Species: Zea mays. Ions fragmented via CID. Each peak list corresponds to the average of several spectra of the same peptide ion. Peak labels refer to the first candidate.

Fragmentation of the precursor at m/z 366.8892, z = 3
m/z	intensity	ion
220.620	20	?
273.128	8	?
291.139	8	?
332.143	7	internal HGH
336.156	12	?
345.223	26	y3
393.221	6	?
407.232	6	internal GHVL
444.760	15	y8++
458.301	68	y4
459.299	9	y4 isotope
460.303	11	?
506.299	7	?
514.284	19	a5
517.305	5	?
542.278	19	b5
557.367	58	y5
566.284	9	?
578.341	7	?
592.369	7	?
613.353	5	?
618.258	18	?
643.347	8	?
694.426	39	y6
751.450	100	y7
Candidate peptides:
1. PLHGHVLVAR [0.99]
Molecular formula: C50H83N17O11 | Calculated monoisotopic mass: 1097.6458 Da | Order not shown by the fragments: P1-L2, V8-R10